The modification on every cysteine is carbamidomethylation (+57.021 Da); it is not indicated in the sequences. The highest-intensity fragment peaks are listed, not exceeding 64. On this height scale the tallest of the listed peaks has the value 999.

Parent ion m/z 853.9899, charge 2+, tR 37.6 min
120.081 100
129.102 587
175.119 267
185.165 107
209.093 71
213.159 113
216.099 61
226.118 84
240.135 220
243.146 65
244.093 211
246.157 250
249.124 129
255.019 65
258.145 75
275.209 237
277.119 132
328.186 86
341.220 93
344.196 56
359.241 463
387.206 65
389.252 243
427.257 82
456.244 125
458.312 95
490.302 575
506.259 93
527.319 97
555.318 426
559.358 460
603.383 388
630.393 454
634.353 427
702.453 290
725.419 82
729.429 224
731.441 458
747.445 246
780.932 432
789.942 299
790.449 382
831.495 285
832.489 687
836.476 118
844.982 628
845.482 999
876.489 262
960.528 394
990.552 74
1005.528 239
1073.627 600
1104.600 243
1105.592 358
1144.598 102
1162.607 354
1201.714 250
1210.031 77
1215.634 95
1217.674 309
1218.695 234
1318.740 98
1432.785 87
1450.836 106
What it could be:
- KEFTKLEEVLTNKK (prob. 99%)
Modified residues: none
Chemical formula: C77H131N19O24
Calculated monoisotopic mass: 1705.9614 Da
Protein: Glutathione S-transferase omega-1 (GSTO1, P78417)
Organism: Homo sapiens
Precursor neutral mass: 1705.965 Da
Peak annotations:
mz,ion
120.081,Imm-F
129.102,y(1)-H2O
185.165,internal-VL-CO
213.159,internal-VL
216.099,internal-TN
240.135,b(2)-H2O
243.146,internal-NK
249.124,internal-FT
258.145,b(2)
275.209,y(2)
277.119,internal-EF
344.196,internal-TNK
387.206,b(3)-H2O
389.252,y(3)
490.302,y(4)
506.259,b(4)
603.383,y(5)
634.353,b(5)
702.453,y(6)
725.419,y(12)²⁺
729.429,b(6)-H2O
747.445,b(6)
780.932,b(13)²⁺
789.942,y(13)²⁺
790.449,y(13)²⁺+i
831.495,y(7)
844.982,parent-H2O²⁺
845.482,parent-NH3²⁺
876.489,b(7)
960.528,y(8)
1005.528,b(8)
1073.627,y(9)
1104.600,b(9)
1201.714,y(10)
1217.674,b(10)
1318.740,b(11)
1432.785,b(12)

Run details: organism=Homo sapiens. Peptides were generated by digestion with trypsin. The experiment used HCD for fragmentation.